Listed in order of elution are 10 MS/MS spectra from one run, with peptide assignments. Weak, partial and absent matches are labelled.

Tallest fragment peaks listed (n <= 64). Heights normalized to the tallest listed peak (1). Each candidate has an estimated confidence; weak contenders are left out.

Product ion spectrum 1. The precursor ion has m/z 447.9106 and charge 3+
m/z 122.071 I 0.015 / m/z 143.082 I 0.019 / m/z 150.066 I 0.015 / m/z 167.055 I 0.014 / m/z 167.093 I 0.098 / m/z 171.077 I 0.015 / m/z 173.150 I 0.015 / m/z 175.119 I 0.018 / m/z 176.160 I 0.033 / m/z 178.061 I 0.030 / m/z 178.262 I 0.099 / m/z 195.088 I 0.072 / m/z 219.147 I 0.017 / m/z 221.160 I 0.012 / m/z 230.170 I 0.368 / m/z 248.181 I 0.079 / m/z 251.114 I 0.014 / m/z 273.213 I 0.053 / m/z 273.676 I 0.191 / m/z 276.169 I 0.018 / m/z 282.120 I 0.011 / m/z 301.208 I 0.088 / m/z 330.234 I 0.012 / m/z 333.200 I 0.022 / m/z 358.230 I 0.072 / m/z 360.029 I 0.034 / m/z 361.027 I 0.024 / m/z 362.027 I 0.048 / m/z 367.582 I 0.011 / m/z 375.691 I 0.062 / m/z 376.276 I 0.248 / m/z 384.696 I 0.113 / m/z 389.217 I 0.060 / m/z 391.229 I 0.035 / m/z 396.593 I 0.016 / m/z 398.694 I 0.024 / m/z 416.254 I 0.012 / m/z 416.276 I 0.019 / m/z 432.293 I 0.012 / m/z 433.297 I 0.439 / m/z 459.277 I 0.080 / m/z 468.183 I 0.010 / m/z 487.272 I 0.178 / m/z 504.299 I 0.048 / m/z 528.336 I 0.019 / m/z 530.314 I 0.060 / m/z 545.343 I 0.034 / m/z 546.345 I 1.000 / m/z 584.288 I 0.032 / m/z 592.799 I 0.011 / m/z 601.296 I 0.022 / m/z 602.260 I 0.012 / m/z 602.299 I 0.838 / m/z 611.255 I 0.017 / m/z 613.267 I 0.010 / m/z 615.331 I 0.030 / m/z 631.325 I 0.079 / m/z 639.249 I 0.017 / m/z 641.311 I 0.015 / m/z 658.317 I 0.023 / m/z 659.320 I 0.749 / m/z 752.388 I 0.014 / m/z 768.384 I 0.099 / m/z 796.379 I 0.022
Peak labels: y1 = 376.276; y2 = 433.297; y3 = 546.345; y3++ = 273.676; b1 = 301.208; b2 = 358.230; b3 = 487.272; b4 = 602.299; b5 = 659.320; b6 = 796.379; b6++ = 398.694; y2-NH3 = 416.276; y3-H2O = 528.336; b4-H2O = 584.288; b5-H2O = 641.311; a1 = 273.213; a2 = 330.234; a3 = 459.277; a5 = 631.325; a6 = 768.384; internal P[+15.9949]G-CO = 143.082; internal GH-CO = 167.093; internal P[+15.9949]G = 171.077; internal GH = 195.088; internal HP[+15.9949] = 251.114; whole tag = 230.170
Peptide matches: {"[+229.1629]-AGEDGHP[+15.9949]GK[+229.1629]": "high, 90%"}
Matched intensity: 81%

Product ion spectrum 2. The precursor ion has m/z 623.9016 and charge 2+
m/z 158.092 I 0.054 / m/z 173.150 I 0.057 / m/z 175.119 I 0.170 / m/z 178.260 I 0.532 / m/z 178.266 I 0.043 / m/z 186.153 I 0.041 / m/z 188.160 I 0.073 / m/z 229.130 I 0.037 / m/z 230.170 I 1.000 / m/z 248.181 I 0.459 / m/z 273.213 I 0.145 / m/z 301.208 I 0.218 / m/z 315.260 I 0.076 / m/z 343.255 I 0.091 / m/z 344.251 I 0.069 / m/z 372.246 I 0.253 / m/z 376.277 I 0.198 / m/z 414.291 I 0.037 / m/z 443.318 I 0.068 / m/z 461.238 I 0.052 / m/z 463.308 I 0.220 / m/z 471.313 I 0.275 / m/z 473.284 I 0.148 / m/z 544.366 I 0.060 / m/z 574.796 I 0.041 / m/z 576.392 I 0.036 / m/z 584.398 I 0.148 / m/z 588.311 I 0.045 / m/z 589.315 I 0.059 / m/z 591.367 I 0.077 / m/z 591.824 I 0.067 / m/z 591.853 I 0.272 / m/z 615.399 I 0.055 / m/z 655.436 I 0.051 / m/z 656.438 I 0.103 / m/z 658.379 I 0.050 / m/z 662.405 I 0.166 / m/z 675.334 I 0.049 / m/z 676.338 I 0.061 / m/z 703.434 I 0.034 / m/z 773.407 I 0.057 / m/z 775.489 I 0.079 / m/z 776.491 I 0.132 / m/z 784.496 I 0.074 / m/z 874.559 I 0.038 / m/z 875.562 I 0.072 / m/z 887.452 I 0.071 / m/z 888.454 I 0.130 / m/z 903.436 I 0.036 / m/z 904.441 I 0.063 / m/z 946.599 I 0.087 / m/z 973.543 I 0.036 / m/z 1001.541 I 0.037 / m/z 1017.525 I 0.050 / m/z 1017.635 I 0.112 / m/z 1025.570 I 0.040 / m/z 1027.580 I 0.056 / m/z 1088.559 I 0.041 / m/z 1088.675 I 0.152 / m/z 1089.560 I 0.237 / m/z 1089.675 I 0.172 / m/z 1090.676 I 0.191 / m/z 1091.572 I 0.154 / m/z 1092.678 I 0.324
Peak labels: y1 = 376.277; y2 = 463.308; y3 = 591.367; y4 = 662.405; y5 = 775.489; y6 = 874.559; b1 = 301.208; b2 = 372.246; b3 = 471.313; b4 = 584.398; b5 = 655.436; a1 = 273.213; a2 = 344.251; a3 = 443.318; whole tag = 230.170; b5 iso1 = 656.438; y5 iso1 = 776.491; y6 iso1 = 875.562
Peptide matches: {"[+229.1629]-AAVIAQSK[+229.1629] via the M+1 peak": "very high, 99%"}
Matched intensity: 41% | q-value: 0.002

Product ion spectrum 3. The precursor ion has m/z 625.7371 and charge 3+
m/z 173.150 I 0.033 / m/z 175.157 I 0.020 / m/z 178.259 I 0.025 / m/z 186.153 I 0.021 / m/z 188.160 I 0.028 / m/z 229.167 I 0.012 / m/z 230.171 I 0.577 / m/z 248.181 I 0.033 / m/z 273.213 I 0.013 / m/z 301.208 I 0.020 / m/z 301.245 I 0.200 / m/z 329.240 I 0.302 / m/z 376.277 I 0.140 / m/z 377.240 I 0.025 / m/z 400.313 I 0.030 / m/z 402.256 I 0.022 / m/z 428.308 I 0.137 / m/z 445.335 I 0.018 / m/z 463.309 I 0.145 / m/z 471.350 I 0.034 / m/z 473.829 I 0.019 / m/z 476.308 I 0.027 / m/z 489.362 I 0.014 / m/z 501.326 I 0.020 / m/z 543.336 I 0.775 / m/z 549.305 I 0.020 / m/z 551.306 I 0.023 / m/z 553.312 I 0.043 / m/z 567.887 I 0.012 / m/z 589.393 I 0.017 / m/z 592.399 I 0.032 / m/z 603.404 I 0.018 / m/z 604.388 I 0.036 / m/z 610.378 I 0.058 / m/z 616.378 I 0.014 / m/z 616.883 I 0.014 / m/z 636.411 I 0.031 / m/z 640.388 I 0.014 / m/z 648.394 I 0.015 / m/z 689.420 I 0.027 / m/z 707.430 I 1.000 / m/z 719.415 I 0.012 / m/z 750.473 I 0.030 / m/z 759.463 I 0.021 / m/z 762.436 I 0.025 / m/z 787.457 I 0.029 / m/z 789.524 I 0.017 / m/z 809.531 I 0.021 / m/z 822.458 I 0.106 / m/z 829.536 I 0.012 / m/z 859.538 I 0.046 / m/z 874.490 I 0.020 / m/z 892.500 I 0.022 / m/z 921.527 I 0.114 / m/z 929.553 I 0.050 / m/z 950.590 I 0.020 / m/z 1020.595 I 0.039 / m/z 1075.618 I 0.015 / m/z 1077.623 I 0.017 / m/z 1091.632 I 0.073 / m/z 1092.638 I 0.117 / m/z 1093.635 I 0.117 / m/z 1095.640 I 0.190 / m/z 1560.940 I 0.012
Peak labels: y1 = 376.277; y2 = 604.388; y3 = 719.415; y5 = 929.553; b1 = 377.240; b2 = 476.308; b3 = 589.393; b4++ = 473.829; b7++ = 636.411; b8++ = 750.473; whole tag = 230.171
Peptide matches: {"[+229.1629]-FVIK[+229.1629]PIDK[+100.0160]K[+229.1629]": "low, 40%"}

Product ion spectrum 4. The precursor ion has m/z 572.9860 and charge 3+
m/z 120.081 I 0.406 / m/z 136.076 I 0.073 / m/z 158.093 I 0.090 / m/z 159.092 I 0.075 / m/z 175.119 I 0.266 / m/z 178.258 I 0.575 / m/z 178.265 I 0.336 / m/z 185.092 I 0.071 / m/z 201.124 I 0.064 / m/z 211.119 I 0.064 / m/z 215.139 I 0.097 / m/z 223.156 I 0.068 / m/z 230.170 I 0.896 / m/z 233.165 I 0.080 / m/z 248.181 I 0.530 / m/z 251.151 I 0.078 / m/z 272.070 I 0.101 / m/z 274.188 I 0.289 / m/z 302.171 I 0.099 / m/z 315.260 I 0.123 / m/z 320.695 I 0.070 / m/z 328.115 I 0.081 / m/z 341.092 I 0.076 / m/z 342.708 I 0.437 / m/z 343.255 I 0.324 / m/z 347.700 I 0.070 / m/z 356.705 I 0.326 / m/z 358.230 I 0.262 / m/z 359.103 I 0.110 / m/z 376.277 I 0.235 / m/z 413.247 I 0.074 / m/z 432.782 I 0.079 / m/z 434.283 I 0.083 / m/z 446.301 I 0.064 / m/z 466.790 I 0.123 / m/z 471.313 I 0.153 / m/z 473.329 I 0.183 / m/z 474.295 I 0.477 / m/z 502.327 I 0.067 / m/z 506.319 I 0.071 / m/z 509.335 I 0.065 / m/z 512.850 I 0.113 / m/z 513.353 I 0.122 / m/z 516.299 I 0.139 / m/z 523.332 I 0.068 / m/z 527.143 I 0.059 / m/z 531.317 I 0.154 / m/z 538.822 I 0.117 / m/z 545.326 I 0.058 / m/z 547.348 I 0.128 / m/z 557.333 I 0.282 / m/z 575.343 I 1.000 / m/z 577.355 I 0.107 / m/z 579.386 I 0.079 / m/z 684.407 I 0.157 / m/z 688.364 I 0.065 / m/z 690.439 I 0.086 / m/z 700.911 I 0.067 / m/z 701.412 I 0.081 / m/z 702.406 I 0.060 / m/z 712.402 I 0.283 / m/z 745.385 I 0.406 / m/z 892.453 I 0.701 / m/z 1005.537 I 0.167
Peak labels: y1 = 175.119; y2 = 274.188; y6 = 688.364; y7 = 745.385; y8 = 892.453; y9 = 1005.537; b1 = 343.255; b2 = 474.295; b3 = 575.343; b4 = 712.402; b4++ = 356.705; b5++ = 413.247; y1-NH3 = 158.093; b3-H2O = 557.333; b4-H2O++ = 347.700; a1 = 315.260; a2 = 446.301; a3 = 547.348; a4 = 684.407; internal HL-CO = 223.156; internal HL = 251.151; imm. F = 120.081; whole tag = 230.170
Peptide matches: {"[+229.1629]-LMTHLFGDGLEVR": "high, 90%"}
Matched intensity: 55%

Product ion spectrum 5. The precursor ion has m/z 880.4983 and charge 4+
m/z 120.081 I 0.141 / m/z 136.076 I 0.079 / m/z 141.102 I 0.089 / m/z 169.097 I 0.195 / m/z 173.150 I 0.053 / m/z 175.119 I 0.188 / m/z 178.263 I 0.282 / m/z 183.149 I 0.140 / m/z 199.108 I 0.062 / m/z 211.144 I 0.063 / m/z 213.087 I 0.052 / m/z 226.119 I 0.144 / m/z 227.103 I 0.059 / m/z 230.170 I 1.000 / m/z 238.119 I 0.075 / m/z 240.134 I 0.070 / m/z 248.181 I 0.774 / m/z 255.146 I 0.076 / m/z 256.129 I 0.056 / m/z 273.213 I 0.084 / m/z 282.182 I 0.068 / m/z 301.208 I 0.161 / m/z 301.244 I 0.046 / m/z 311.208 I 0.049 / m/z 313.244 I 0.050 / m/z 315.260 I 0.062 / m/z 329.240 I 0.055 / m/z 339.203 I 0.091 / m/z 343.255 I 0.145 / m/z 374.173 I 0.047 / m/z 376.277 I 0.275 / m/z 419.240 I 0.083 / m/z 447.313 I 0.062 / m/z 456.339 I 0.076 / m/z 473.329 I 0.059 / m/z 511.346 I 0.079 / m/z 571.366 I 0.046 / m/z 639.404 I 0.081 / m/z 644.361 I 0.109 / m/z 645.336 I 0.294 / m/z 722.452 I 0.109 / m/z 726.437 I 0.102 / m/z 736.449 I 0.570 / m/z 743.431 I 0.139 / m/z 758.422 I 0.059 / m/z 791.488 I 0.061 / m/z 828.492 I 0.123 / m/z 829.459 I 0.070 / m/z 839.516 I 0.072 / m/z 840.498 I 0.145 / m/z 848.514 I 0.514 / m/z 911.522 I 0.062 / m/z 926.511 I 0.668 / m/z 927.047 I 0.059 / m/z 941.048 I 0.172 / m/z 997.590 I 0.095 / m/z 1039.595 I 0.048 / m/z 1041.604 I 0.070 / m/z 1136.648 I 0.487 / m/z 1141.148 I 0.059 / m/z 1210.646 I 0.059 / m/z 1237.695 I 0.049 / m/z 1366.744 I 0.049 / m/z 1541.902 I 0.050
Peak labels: y1 = 175.119; y3 = 419.240; y5 = 645.336; y6 = 758.422; y7 = 829.459; y8 = 926.511; y9 = 1039.595; y10 = 1136.648; y11 = 1237.695; y12 = 1366.744; b1 = 301.208; b3 = 511.346; b4 = 639.404; b5 = 726.437; b6 = 839.516; b10++ = 736.449; b12++ = 828.492; b14++ = 941.048; b15++ = 997.590; b18++ = 1141.148; y2-NH3 = 255.146; a1 = 273.213; internal PA-CO = 141.102; internal PA = 169.097; internal PL-CO = 183.149; internal TP = 199.108; internal PL = 211.144; internal PQ = 226.119; internal PE = 227.103; internal IPA = 282.182; internal PLQ = 339.203; internal PEF = 374.173; imm. F = 120.081; whole tag = 230.170
Peptide matches: {"[+229.1629]-APLQSLTSSK[+229.1629]PSPQLSAETPIPALPEFPR via the M+1 peak": "very high, 99%"}
Matched intensity: 61% | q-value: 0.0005

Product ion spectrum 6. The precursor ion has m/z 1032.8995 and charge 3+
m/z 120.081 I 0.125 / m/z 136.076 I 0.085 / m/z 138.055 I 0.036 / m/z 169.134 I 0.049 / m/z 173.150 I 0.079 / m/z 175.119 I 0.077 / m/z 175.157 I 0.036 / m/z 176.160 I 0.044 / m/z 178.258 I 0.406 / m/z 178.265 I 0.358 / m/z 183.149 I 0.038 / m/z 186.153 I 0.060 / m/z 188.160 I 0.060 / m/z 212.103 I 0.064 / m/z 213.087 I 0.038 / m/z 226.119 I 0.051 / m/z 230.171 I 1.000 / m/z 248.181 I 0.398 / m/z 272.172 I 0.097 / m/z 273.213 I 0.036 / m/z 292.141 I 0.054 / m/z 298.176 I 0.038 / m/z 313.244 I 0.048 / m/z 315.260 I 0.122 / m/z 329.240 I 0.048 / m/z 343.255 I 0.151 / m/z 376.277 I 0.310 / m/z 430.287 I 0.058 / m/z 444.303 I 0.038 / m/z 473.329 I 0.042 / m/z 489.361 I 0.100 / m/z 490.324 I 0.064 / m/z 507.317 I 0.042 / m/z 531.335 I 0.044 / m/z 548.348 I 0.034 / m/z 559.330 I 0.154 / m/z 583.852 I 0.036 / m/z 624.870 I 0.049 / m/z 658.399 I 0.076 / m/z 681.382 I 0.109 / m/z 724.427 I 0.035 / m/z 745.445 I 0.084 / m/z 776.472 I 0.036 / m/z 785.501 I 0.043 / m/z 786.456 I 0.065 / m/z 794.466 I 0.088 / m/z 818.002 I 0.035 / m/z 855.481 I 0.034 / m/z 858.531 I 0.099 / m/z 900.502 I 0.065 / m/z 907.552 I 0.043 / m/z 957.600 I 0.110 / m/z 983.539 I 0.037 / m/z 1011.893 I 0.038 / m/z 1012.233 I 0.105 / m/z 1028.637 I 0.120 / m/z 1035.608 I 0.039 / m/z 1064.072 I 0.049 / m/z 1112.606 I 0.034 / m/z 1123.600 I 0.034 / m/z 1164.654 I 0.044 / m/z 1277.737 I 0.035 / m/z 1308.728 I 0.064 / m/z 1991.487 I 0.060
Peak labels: y1 = 376.277; y2 = 489.361; b1 = 343.255; b2 = 490.324; b5 = 745.445; b6 = 858.531; b7 = 957.600; b8 = 1028.637; b10-H2O++ = 624.870; a1 = 315.260; internal TVP = 298.176; imm. F = 120.081; whole tag = 230.171
Peptide matches: {"[+229.1629]-IFGPTIVAHTVPNPDPVTMFQ[+0.9840]DIK[+229.1629]": "moderate, 65%"}

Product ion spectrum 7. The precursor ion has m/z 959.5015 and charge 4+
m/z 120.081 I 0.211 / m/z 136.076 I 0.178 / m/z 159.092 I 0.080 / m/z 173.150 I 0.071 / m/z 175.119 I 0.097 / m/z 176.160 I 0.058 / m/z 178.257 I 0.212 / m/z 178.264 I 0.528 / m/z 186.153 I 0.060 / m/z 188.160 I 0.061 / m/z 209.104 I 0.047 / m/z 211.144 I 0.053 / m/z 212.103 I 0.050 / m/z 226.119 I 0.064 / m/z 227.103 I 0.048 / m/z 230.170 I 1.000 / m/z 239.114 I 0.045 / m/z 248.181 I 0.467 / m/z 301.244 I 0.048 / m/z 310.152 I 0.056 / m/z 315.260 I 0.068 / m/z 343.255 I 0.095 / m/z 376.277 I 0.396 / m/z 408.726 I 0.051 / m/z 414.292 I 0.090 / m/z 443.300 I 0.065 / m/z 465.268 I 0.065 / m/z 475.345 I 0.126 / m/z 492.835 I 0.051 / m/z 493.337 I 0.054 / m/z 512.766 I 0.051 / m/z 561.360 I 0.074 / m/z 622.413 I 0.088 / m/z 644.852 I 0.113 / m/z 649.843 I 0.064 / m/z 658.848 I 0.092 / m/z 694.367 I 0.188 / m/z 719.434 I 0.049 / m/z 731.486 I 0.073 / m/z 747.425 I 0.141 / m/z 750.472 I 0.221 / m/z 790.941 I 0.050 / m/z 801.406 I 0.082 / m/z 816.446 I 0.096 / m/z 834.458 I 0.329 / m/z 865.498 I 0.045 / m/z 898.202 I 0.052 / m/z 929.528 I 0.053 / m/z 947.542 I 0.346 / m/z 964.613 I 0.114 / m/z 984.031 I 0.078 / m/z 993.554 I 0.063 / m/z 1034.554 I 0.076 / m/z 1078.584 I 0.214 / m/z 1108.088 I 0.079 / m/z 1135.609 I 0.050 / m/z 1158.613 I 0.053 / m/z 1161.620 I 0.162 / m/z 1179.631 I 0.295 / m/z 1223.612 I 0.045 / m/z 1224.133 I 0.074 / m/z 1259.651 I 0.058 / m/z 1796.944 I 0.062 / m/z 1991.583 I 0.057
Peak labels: y1 = 376.277; y2 = 475.345; y3 = 622.413; y5 = 750.472; y6 = 865.498; y7 = 993.554; y9 = 1223.612; y10++ = 790.941; y12 = 1796.944; y14++ = 984.031; y15++ = 1034.554; y16++ = 1108.088; y17++ = 1158.613; y18++ = 1224.133; y19++ = 1259.651; b1 = 343.255; b2 = 414.292; b3 = 561.360; b5 = 747.425; b6 = 834.458; b7 = 947.542; b8 = 1078.584; b9 = 1179.631; b10++ = 658.848; b11++ = 694.367; b6-H2O = 816.446; b7-H2O = 929.528; b9-H2O = 1161.620; b10-H2O++ = 649.843; b13-H2O++ = 801.406; a1 = 315.260; a5 = 719.434; internal HA = 209.104; internal TH = 239.114; internal THA = 310.152; imm. F = 120.081; whole tag = 230.170
Peptide matches: {"[+229.1629]-LAFGESLMTHAMTFTAVSEK[+229.1629]DDQDGAFVK[+229.1629] via the M+1 peak": "very high, 99%"}
Matched intensity: 65% | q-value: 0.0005

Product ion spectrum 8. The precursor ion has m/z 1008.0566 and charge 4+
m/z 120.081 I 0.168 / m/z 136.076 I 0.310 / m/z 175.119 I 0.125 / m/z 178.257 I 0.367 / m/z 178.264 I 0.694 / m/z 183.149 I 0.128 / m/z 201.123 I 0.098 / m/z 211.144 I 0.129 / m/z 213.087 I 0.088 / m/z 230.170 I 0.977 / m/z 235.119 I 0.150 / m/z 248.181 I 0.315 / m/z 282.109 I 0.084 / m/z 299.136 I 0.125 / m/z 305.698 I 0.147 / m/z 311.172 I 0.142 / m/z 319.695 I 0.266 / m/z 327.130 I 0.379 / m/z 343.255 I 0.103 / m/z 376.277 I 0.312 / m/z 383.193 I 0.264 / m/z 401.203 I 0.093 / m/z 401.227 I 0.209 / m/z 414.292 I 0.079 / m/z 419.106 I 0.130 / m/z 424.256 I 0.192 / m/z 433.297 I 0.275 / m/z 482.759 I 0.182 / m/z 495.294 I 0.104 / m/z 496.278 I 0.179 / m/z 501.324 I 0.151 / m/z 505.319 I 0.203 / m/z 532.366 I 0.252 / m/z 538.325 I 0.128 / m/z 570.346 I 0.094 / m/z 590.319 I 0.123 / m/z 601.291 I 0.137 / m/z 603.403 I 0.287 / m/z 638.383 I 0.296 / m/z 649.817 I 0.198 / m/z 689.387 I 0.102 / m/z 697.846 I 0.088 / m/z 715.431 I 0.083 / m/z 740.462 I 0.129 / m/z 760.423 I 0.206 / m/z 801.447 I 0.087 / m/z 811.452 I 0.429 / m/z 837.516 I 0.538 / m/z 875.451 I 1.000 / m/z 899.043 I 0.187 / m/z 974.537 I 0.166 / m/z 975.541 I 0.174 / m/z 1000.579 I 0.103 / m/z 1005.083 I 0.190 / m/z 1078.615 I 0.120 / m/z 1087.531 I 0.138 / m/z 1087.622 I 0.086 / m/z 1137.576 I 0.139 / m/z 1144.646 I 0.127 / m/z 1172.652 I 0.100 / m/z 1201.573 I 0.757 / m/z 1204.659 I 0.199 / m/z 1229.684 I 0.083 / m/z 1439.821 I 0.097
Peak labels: y1 = 175.119; y10 = 1204.659; b1 = 343.255; b2 = 414.292; b3 = 501.324; b4 = 638.383; b4++ = 319.695; b5 = 801.447; b5++ = 401.227; b6++ = 482.759; imm. F = 120.081; imm. Y = 136.076; whole tag = 230.170
Peptide matches: {"[+229.1629]-IASHYYITNDTVQTYNQLLK[+229.1629]PTLSEIELFR": "moderate, 80%"}

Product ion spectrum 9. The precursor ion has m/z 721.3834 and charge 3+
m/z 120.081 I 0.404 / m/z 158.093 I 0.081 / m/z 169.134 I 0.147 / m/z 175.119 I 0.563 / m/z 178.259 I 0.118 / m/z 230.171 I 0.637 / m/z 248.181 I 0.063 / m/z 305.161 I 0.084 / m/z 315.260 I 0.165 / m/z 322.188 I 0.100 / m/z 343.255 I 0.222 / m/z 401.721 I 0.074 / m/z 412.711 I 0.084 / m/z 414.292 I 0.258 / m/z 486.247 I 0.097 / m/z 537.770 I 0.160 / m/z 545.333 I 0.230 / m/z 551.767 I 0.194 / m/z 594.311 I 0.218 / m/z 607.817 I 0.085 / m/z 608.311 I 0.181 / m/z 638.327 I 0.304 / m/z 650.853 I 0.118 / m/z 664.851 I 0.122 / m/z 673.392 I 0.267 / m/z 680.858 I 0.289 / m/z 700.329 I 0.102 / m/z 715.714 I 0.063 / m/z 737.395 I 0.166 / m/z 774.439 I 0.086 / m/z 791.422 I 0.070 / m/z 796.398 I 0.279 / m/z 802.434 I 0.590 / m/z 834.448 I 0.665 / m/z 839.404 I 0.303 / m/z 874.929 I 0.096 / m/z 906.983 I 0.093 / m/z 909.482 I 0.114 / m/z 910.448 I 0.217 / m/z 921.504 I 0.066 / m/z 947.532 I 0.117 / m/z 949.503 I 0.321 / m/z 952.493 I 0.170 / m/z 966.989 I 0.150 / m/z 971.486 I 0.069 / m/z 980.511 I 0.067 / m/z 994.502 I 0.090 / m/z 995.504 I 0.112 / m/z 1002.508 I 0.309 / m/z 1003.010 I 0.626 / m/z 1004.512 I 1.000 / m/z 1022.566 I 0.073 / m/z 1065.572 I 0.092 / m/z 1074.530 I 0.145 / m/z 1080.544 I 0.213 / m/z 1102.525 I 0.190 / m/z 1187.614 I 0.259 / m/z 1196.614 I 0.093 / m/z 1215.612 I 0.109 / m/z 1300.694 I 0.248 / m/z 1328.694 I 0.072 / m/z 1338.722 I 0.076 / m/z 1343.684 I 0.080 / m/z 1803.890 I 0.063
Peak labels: y1 = 175.119; y2 = 322.188; y6 = 638.327; y7 = 737.395; y8 = 834.448; y9 = 947.532; y12 = 1338.722; y15++ = 874.929; y16++ = 910.448; b1 = 343.255; b2 = 414.292; b3 = 545.333; b4 = 673.392; b6 = 971.486; b7 = 1102.525; b8 = 1215.612; b9 = 1328.694; y1-NH3 = 158.093; y2-NH3 = 305.161; a1 = 315.260; a7 = 1074.530; a8 = 1187.614; a9 = 1300.694; p-NH3+++ = 715.714; imm. F = 120.081; whole tag = 230.171
Peptide matches: {"[+229.1629]-LAMQEFMILPVGASTFR plus a sodium ion in place of a proton (+21.982 Da), site not determined": "high, 90%"}

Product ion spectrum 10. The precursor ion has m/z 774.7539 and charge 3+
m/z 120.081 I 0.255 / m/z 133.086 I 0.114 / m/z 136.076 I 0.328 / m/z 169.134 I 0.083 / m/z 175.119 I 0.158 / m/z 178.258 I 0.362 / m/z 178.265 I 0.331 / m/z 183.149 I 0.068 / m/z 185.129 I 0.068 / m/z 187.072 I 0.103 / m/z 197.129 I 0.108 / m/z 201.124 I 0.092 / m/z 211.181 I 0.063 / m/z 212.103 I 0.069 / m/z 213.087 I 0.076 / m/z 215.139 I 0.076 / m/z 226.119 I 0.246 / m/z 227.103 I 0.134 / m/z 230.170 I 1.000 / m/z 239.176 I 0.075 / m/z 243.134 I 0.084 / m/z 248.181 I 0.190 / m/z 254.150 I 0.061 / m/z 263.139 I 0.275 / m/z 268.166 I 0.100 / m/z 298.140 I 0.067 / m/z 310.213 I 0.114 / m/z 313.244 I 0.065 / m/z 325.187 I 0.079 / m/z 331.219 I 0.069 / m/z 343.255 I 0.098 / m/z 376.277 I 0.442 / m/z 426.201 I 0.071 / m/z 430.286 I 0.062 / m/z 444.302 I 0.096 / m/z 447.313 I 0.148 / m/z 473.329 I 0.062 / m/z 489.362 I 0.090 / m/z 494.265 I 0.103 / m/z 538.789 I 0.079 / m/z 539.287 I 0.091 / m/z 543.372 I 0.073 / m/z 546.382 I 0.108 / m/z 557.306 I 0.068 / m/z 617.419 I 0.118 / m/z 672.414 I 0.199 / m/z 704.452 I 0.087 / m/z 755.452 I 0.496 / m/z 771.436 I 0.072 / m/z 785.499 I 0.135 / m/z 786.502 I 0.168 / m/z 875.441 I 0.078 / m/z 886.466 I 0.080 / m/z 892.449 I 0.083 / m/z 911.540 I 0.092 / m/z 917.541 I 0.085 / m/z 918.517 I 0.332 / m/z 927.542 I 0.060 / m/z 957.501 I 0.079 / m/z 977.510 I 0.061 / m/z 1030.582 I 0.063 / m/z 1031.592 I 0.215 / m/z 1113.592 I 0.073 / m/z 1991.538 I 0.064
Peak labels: y1 = 175.119; b1 = 343.255; b2 = 444.302; b5 = 755.452; b6 = 918.517; b7 = 1031.592; y5-CH4SO = 557.306; y7-CH4SO = 771.436; y8-CH4SO = 886.466; y9-CH4SO = 957.501; y11-CH4SO = 1113.592; imm. Y = 136.076; whole tag = 230.170
Peptide matches: {"[+229.1629]-ITPVDYLLGVADLTGELM[+15.9949]R via the M+1 peak": "low, 50%"}

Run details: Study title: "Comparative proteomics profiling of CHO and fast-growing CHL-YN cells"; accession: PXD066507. The material is from Cricetulus griseus. RIPA lysis, DTT/iodoacetamide, SP3 cleanup, on-bead trypsin digestion, TMT10plex labelling, pooling, basic reversed-phase fractionation into 24 fractions; nanoLC C18 90 min gradient, Orbitrap Fusion Lumos, data-dependent top-15 HCD MS2. Sample details: tmt channels: CHO-K1-IgG cells, CHL-YN-IgG cells, lung tissue (triplicates); fraction: 24. Protease used: trypsin. Precursors were fragmented using HCD; instrument: Orbitrap Fusion Lumos.